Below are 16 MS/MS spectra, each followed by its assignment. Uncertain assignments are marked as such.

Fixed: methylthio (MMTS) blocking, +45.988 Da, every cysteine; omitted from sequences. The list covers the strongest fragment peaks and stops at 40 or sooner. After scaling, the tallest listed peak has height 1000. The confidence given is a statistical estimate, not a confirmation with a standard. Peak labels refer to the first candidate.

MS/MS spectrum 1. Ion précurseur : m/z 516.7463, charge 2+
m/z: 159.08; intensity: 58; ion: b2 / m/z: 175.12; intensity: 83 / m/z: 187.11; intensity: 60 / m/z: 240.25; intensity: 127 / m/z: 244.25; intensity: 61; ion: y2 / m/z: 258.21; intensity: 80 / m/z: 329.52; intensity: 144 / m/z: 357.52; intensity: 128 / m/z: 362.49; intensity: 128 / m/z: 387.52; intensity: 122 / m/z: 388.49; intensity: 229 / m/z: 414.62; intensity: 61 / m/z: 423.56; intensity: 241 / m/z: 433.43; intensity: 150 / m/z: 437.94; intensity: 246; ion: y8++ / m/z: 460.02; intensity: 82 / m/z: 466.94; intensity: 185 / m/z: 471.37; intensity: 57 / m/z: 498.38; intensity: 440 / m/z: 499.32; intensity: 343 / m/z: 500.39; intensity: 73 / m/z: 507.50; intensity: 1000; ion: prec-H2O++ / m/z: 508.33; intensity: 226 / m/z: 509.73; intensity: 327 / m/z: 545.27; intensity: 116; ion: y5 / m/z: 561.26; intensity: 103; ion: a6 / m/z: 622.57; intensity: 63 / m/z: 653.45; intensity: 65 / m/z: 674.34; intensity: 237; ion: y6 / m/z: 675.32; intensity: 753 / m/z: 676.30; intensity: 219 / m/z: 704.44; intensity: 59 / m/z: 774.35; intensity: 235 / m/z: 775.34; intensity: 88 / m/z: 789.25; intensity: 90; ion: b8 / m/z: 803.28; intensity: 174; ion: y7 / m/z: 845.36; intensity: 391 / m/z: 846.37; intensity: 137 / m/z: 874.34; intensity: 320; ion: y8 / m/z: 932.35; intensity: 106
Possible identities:
1. SAAEETEAPK, probability 0.85
2. anything else, probability 0.15
Elemental formula: C42H69N11O19
Protein match: Calponin-homology (CH) domain-containing protein (BEMITA_LOCUS11380, A0A9P0CGX5)
Residues: 10189-10198
Precursor neutral mass: 1031.478 Da
Order not shown by the fragments: S1-A2, T6-A8, P9-K10

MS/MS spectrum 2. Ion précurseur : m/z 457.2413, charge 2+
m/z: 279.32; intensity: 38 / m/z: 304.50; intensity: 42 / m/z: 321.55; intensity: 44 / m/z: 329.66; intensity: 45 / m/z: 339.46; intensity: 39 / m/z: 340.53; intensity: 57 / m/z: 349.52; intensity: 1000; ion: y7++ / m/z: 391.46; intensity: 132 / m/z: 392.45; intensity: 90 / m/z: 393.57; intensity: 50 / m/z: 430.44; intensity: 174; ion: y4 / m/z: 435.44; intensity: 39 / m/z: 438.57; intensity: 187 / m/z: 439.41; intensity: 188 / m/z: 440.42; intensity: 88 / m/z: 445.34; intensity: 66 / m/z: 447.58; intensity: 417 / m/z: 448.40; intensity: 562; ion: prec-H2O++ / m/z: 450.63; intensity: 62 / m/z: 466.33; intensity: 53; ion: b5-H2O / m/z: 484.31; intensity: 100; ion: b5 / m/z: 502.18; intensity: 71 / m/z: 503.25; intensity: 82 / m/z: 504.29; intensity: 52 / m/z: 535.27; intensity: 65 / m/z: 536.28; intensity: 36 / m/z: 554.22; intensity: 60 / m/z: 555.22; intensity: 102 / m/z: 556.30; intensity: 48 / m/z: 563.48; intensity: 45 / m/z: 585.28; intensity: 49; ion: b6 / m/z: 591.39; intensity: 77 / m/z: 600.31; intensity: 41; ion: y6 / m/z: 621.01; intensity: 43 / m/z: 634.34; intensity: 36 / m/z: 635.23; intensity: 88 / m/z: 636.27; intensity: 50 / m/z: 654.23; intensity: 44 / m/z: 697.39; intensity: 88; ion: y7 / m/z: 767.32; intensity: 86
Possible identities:
1. DTPGLTPGR, probability 0.35
2. anything else, probability 0.65
Precursor neutral mass: 912.468 Da

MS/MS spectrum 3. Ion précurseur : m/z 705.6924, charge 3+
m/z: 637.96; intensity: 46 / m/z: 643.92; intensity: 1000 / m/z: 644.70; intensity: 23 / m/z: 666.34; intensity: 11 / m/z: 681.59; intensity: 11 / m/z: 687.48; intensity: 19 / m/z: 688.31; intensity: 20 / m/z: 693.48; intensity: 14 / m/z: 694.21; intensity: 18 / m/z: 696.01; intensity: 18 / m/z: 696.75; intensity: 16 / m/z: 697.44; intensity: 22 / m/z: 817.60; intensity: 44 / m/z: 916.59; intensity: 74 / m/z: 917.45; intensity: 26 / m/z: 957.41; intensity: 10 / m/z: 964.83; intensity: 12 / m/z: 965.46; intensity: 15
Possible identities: no peptide assigned
Precursor neutral mass: 2114.055 Da

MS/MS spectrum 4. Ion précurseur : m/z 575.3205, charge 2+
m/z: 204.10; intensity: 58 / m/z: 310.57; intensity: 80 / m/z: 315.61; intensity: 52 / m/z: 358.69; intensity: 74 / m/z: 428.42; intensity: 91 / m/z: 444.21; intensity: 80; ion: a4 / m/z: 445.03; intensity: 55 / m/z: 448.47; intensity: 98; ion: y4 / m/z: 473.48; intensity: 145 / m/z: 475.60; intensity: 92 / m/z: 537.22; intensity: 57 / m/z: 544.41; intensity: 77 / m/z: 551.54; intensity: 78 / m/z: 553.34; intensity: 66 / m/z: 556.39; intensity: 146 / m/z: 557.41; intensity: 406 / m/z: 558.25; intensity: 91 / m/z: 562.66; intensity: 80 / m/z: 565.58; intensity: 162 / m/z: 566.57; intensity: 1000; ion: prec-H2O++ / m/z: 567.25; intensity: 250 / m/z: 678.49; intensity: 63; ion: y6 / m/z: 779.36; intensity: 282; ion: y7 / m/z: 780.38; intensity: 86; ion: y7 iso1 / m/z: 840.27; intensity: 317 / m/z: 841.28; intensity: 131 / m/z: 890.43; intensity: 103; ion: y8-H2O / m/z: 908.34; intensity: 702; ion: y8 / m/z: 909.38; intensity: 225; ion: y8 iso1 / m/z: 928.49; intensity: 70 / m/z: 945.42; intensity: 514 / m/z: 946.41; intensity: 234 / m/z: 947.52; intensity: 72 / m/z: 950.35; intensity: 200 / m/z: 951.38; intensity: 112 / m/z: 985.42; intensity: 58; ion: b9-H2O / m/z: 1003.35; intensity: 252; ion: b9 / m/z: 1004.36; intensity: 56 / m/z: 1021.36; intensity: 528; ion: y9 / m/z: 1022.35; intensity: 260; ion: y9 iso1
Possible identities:
1. KIETTETTVK, probability 0.95
Elemental formula: C49H88N12O19
Protein match: non-specific serine/threonine protein kinase (BEMITA_LOCUS3582, A0A9P0G4C6)
Residues: 9438-9447
Precursor neutral mass: 1148.626 Da
Order not shown by the fragments: T5-E6, T7-V9

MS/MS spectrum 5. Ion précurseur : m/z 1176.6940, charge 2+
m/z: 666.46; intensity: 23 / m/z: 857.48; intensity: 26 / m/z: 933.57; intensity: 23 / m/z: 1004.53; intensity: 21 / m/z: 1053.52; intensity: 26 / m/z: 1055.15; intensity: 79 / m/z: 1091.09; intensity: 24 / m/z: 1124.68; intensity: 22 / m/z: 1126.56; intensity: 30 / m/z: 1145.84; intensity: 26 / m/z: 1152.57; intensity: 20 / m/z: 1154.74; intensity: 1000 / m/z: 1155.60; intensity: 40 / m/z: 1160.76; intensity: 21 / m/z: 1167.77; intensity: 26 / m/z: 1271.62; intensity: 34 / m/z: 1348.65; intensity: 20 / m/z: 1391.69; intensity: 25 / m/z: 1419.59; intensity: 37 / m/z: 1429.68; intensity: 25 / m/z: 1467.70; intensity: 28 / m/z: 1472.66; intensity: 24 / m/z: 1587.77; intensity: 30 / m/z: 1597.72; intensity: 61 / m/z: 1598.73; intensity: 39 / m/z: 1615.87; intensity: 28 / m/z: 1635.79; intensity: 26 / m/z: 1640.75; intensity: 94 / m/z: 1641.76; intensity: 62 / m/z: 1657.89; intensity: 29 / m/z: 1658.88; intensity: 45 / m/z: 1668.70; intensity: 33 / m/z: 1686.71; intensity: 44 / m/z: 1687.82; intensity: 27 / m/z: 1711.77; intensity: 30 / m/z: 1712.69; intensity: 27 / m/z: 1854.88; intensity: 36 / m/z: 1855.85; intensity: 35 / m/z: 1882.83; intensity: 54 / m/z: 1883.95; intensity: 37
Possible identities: none found
Precursor neutral mass: 2351.373 Da

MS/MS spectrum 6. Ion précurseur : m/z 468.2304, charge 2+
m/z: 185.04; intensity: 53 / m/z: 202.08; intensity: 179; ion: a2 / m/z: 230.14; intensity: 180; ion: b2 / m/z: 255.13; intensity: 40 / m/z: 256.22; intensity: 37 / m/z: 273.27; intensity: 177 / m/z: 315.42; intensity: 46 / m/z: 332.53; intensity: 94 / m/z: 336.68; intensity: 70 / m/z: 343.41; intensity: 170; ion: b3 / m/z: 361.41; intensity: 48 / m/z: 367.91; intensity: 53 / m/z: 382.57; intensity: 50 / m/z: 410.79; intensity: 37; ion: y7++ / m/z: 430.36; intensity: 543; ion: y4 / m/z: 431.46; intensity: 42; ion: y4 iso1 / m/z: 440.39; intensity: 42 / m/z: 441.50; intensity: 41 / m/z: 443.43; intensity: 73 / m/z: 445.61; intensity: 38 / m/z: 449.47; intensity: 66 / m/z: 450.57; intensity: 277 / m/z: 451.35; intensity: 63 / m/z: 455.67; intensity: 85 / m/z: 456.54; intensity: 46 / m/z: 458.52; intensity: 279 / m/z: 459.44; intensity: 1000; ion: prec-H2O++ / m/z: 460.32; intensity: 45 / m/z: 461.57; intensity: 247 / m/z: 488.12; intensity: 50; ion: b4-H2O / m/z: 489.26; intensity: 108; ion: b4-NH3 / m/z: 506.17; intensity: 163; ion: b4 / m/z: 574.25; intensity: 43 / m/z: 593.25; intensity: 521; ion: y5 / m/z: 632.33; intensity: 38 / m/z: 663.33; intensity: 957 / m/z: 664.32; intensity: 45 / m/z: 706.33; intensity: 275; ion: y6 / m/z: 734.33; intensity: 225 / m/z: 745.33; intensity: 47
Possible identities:
1. DNLYPEGK, probability 0.60
2. anything else, probability 0.40
Precursor neutral mass: 934.446 Da

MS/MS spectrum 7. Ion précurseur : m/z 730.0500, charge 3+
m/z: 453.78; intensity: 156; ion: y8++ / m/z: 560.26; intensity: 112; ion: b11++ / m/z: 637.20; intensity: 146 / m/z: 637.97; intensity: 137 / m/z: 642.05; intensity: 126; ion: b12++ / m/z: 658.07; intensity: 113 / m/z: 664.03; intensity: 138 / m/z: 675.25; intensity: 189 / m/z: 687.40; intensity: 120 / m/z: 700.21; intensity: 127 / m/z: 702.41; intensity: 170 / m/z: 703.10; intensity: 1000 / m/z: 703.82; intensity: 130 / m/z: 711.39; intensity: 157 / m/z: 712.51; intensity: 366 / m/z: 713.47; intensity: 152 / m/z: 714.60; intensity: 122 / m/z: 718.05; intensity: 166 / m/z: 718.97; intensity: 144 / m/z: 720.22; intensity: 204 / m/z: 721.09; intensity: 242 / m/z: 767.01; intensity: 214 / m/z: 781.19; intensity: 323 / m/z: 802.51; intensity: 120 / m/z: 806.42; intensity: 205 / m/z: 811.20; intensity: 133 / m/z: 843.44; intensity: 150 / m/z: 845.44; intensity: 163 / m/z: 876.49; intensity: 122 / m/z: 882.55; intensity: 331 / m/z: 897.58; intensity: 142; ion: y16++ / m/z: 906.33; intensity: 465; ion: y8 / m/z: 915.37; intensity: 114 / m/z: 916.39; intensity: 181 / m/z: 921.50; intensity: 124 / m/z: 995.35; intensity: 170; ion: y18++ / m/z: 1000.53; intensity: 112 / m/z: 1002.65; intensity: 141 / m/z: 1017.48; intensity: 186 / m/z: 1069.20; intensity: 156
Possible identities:
1. VVPVTAPVENLYPSLSSEMR, probability 0.80
2. anything else, probability 0.20
Precursor neutral mass: 2187.128 Da

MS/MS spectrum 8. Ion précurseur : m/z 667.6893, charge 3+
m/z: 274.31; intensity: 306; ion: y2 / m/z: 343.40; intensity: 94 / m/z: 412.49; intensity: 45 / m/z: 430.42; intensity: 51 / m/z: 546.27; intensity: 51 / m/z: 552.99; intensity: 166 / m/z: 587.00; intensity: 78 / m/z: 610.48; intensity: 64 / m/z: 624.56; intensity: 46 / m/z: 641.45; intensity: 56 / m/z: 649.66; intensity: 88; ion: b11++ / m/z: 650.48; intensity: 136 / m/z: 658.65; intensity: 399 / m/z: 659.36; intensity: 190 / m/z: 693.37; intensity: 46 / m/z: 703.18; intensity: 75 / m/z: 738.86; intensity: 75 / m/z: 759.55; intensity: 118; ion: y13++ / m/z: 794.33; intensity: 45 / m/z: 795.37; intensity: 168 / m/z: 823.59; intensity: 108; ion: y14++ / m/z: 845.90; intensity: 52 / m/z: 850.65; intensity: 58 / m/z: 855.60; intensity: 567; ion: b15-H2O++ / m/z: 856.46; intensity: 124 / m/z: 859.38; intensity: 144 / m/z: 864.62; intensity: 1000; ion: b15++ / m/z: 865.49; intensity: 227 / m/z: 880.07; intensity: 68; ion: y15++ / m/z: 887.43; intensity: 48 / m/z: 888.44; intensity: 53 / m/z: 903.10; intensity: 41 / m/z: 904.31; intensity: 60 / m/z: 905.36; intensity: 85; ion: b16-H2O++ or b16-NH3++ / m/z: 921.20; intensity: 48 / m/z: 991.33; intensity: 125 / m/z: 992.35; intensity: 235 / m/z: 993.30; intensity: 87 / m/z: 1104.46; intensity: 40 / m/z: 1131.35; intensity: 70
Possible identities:
1. ELIKLDNIETEGKEDVR, probability 0.60
2. anything else, probability 0.40
Precursor neutral mass: 2000.046 Da

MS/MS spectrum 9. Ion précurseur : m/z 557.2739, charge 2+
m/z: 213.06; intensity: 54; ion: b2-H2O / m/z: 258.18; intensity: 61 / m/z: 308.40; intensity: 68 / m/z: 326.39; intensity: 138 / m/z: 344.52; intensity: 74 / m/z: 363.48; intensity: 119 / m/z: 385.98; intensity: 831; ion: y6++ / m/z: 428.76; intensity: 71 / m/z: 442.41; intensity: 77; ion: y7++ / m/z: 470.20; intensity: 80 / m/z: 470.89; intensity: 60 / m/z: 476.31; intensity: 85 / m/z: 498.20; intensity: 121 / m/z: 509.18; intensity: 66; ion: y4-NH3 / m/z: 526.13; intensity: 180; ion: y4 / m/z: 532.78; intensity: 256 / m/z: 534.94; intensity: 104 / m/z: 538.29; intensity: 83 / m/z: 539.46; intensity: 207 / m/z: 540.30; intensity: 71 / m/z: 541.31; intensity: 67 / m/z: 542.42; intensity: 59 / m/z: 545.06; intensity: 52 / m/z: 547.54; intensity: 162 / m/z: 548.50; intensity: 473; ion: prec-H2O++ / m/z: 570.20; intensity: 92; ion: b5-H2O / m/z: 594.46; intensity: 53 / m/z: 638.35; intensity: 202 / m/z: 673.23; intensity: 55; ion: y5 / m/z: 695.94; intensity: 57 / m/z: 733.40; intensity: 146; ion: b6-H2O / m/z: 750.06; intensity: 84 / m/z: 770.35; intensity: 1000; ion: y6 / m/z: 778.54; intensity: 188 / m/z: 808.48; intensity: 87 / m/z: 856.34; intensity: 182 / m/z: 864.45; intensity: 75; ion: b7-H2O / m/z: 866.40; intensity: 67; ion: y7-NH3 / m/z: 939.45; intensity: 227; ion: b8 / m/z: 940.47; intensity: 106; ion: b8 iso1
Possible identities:
1. ETIPFYMGR, probability 0.98
Elemental formula: C51H76N12O14S
Precursor neutral mass: 1112.533 Da
Order not shown by the fragments: E1-T2, Y6-G8

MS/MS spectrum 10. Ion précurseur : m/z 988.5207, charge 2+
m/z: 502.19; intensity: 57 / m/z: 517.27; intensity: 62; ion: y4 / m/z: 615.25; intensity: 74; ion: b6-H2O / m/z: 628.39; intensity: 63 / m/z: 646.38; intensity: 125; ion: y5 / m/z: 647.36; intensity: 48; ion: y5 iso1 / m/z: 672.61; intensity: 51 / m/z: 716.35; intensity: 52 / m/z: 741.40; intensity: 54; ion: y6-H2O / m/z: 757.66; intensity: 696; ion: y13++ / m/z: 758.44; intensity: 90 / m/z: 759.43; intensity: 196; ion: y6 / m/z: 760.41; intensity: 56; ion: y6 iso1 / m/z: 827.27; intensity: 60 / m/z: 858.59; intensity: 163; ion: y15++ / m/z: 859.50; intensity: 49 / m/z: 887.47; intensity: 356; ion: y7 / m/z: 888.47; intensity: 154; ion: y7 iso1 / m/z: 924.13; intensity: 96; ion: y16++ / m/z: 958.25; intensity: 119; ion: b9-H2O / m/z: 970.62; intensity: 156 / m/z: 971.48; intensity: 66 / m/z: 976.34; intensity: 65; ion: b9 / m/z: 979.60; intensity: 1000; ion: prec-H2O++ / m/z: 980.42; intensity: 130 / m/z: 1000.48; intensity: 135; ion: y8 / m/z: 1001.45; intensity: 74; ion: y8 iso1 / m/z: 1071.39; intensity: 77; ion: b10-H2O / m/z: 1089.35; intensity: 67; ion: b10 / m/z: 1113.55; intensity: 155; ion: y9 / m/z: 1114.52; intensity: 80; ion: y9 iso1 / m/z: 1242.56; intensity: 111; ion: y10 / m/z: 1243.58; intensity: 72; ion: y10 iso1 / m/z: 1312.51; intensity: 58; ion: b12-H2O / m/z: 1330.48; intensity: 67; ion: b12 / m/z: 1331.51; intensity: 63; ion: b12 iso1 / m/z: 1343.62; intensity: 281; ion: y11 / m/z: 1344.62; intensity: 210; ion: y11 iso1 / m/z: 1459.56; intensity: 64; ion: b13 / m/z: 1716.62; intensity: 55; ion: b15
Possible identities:
1. EMSDGITELIKIEQELK, probability 0.99
Elemental formula: C85H146N20O31S
Precursor neutral mass: 1975.027 Da
Order not shown by the fragments: S3-D4, G5-I6, Q14-E15, L16-K17

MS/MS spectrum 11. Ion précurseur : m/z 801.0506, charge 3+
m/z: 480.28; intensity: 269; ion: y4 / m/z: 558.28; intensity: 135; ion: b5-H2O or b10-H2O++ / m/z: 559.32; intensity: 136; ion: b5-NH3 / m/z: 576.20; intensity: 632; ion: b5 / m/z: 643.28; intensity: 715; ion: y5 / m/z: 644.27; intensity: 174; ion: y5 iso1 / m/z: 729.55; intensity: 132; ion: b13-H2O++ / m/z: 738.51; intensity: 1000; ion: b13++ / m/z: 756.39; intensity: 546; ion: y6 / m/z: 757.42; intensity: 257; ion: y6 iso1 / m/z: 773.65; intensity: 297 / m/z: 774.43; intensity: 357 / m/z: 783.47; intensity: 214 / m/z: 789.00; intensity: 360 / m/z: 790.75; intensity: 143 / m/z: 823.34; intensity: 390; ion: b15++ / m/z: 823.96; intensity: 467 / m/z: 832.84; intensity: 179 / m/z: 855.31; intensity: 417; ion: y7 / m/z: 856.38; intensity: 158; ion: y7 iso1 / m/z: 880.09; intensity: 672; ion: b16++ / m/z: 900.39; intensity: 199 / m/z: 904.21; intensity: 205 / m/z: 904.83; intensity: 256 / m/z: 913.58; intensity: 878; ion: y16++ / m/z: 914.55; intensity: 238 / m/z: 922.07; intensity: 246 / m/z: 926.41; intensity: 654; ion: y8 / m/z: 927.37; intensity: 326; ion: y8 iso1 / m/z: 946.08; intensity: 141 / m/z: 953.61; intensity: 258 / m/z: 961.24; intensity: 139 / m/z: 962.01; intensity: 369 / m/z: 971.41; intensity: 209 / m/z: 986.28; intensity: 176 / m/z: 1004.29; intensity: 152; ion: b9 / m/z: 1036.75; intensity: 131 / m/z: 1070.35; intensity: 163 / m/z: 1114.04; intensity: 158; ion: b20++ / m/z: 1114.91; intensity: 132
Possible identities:
1. QGQYVPM(+15.99)AIEDQVAVIYCGVR, probability 0.90
Elemental formula: C104H165N27O32S3
Protein match: ATP synthase subunit alpha (BEMITA_LOCUS592, A0A9N9ZZH8)
Residues: 471-491
Precursor neutral mass: 2400.130 Da
Order not shown by the fragments: Q1-V5, P6-I9, E10-V13, C18-V20

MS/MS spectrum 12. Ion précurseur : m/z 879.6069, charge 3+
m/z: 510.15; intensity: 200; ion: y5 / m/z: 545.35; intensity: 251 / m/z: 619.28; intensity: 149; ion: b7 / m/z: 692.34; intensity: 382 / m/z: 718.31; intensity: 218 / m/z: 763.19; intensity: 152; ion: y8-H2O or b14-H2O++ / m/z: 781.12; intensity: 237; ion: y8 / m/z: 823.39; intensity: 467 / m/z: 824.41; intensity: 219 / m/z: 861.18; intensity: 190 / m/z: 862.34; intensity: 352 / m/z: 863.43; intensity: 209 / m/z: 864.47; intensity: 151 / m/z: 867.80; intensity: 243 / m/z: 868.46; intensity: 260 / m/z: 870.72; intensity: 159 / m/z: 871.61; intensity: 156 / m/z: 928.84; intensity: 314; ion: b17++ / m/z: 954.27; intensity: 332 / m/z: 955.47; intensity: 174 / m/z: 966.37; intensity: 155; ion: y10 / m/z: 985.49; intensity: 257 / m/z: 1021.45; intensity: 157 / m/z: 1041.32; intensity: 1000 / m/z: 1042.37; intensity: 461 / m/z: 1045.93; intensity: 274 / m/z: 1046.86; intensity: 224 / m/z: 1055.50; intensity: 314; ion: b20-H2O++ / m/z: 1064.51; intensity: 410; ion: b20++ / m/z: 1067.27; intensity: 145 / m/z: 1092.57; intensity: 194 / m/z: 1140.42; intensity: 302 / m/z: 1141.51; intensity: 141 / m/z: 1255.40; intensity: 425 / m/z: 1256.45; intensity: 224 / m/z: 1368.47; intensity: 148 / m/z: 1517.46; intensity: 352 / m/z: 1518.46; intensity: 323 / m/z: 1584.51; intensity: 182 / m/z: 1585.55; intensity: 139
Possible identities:
1. GDGSMGNCCSGFCWQANPSSPGSCT, probability 0.60
2. anything else, probability 0.40
Precursor neutral mass: 2635.799 Da

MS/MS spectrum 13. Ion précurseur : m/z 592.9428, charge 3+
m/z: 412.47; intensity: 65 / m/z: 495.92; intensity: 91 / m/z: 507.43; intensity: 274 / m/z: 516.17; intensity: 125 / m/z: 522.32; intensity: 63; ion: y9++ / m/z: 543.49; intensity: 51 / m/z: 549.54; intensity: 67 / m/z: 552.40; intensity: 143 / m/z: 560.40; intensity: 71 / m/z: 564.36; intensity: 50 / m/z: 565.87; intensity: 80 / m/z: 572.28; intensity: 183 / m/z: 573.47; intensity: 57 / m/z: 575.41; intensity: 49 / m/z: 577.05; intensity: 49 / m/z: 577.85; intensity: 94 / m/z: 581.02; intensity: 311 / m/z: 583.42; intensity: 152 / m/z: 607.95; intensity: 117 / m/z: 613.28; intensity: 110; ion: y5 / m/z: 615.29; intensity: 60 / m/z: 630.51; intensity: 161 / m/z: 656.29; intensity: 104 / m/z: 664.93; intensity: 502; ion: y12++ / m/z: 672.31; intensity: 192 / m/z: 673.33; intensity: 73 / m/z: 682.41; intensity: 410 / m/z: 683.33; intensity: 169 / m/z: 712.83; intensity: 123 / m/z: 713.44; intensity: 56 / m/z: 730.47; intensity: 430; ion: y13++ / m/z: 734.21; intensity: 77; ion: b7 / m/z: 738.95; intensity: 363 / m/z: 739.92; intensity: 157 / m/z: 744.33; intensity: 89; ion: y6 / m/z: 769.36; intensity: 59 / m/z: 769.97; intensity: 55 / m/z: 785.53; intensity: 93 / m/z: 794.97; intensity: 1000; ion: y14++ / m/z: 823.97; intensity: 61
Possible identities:
1. STEMGVESIVMGM(+15.99)PHR, probability 0.70
2. STEMGVESIVM(+15.99)GMPHR, probability 0.20
The site of the modification is ambiguous.
Protein match: 2-oxoglutarate dehydrogenase complex component E1 (BEMITA_LOCUS5149, A0A9P0F2D5)
Residues: 309-324
Precursor neutral mass: 1775.807 Da

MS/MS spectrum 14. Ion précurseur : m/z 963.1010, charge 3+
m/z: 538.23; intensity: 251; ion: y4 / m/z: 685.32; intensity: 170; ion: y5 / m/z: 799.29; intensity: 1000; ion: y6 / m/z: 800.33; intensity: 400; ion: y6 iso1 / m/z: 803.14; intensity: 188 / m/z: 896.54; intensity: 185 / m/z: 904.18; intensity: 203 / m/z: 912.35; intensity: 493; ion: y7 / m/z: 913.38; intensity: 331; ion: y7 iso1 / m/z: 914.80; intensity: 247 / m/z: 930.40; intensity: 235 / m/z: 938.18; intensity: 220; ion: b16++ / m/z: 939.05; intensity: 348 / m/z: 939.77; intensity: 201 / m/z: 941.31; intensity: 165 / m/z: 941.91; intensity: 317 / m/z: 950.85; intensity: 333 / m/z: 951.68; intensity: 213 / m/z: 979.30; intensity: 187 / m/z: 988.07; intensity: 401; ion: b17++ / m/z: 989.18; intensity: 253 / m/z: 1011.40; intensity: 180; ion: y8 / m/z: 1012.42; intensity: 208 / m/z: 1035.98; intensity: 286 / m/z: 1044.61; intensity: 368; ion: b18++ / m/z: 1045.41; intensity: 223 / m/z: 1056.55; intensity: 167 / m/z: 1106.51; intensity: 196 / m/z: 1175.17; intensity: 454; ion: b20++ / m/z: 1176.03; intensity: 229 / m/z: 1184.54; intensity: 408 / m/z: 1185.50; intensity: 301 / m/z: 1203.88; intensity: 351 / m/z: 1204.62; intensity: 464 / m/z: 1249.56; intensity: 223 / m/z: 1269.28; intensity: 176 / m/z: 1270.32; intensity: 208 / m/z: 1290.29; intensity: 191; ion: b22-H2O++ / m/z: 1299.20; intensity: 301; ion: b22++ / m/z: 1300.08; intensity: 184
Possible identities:
1. FYFGDKPLDMNASMEEVINM(+15.99)FTDR with an M+1 precursor, probability 0.80
2. FYFGDKPLDMNASMEEVIDM(+15.99)FTDR, probability 0.10
Different peptides fit this precursor.
Precursor neutral mass: 2886.281 Da (M+1 peak)

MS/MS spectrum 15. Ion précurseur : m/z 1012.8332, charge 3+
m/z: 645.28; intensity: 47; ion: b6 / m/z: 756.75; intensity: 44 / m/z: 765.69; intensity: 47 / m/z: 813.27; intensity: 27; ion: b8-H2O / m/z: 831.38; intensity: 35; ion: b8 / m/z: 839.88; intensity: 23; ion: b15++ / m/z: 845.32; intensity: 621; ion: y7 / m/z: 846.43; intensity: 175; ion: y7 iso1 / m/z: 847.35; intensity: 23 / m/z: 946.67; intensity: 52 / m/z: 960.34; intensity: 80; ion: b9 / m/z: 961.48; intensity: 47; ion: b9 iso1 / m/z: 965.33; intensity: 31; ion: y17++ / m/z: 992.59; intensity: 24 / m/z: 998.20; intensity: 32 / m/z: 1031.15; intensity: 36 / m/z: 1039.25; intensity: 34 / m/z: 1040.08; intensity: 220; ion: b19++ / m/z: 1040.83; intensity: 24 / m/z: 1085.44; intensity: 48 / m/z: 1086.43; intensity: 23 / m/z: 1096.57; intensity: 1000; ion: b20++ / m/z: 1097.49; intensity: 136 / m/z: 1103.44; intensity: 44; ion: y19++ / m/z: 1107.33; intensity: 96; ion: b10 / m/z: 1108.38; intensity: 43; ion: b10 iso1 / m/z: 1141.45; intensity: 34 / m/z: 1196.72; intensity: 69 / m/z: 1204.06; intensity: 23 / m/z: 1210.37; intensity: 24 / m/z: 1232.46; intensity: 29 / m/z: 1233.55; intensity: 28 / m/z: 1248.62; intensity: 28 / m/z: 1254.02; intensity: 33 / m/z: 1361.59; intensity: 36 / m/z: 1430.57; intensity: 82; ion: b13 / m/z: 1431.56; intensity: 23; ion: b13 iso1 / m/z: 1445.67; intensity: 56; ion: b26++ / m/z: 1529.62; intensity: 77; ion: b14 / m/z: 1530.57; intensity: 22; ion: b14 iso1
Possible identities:
1. AIFEALDAEM(+15.99)PLIVCITEGIPQQDMVK, probability 0.90
Elemental formula: C133H218N30O42S4
Precursor neutral mass: 3035.478 Da
Order not shown by the fragments: A1-L6, D7-A8, P11-I13, I16-G19, P21-V26

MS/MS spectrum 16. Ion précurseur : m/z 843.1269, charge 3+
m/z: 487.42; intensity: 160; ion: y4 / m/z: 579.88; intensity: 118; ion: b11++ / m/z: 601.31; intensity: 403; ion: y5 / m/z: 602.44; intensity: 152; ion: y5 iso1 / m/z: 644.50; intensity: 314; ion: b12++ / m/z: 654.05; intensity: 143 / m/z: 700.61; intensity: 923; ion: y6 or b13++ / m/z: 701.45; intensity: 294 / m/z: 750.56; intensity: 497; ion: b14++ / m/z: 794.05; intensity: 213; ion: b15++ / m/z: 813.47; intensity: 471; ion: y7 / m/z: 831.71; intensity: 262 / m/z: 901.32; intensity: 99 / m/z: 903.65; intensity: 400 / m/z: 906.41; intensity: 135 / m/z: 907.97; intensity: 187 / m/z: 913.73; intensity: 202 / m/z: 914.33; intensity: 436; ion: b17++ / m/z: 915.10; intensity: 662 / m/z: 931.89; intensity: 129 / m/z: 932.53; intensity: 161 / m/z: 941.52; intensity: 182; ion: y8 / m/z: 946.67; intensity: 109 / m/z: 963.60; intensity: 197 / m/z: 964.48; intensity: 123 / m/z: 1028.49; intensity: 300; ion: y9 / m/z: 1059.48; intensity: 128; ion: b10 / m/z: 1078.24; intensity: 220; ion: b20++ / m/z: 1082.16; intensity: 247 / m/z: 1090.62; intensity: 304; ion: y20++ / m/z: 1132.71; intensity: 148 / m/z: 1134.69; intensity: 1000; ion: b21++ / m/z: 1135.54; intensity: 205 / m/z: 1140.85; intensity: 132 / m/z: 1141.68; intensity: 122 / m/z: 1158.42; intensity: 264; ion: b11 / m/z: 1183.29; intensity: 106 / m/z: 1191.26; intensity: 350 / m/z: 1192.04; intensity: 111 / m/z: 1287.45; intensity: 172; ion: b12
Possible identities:
1. M(+15.99)VTPIAEETAVEIVSQIVNNILK, probability 0.99
Elemental formula: C111H191N27O37S
Protein match: Circadian clock-controlled protein (BEMITA_LOCUS5118, A0A9P0A9L7)
Residues: 231-253
Precursor neutral mass: 2526.359 Da
Order not shown by the fragments: M1-T3, P4-A10, I13-V14, L22-K23

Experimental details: Sample: Bemisia tabaci. Experimental condition: material: whole adult insects; medium: cotton seedlings. The enzyme used for digestion was trypsin. The experiment used LTQ Orbitrap Velos as its mass spectrometer. Low-resolution MS/MS; allow 0.5 m/z on fragment masses.